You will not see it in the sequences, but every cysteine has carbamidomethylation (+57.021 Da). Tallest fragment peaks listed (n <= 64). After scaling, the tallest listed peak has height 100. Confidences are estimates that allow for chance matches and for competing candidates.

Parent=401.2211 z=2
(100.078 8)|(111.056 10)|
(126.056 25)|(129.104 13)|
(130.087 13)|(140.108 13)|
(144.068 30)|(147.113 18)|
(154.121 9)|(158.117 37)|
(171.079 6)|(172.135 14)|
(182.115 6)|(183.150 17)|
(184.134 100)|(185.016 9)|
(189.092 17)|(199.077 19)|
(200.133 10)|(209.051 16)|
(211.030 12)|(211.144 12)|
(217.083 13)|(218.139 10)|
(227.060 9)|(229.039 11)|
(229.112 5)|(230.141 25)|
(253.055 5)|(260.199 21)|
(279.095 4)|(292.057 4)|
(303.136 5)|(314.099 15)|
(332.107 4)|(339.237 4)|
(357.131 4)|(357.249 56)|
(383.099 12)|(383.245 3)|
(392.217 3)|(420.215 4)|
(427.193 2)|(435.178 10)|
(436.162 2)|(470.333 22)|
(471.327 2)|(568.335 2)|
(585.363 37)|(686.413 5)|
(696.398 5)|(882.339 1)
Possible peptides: {"DTDLPLK": "99%"}
Modified residues: none
Molecular formula: C35H60N8O13
Precursor mass error: -0.4 ppm
Bonds covered: 6 of 6
Neutral mass: 800.428 Da
Labelled peaks: 147.113 = y1, 260.199 = y2, 357.249 = y3, 470.333 = y4, 585.363 = y5, 686.413 = y6, 217.083 = b2, 332.107 = b3, 129.104 = y1-18, 130.087 = y1-17, 339.237 = y3-18, 568.335 = y5-17, 314.099 = b3-18, 392.217 = prec-18^2+

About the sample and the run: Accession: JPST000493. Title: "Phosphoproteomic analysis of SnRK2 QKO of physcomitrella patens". Conditions of this sample: organism: Physcomitrella patens. Enzymatic digestion was performed using trypsin. The measurements were made on TripleTOF 5600.